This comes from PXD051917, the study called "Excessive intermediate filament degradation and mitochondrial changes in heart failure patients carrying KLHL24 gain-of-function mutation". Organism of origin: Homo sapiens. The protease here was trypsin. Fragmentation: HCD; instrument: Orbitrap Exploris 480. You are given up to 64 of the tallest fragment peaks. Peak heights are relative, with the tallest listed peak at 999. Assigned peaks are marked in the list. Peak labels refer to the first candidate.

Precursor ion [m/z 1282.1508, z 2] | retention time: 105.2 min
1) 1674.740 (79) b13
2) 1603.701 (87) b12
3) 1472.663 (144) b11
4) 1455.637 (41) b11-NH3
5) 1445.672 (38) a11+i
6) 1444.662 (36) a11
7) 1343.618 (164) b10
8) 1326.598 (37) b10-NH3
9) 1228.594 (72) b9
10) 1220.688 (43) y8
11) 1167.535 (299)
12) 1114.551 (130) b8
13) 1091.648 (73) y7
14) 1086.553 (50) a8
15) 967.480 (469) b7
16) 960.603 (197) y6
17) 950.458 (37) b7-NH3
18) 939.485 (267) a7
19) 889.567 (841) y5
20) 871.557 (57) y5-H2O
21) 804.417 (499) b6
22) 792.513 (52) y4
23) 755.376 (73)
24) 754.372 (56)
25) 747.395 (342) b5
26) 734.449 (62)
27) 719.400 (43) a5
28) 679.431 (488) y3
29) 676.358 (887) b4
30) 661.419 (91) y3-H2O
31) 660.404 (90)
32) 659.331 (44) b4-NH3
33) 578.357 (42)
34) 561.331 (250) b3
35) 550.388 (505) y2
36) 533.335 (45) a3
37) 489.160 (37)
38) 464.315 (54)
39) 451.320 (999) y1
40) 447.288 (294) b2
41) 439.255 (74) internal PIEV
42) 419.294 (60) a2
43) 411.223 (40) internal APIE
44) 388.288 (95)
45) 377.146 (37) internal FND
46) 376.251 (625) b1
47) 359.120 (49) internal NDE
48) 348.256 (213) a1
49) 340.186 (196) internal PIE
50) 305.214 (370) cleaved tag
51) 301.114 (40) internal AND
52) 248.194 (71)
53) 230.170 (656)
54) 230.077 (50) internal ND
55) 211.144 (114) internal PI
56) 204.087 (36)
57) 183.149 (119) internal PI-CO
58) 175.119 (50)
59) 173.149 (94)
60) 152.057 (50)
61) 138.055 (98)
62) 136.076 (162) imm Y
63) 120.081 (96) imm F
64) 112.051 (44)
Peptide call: (tmtpro)-AANDAGYFNDEMAPIEVK(tmtpro)
Assignment confidence: firm
Theoretical neutral mass: 2562.2921 Da | Error: -2.0 ppm | Bonds covered: 17 of 17 | From protein: 3-ketoacyl-CoA thiolase, mitochondrial (ACAA2, P42765) | Protein positions: 192-209 | Taxon: Homo sapiens | Neutral mass: 2562.287 Da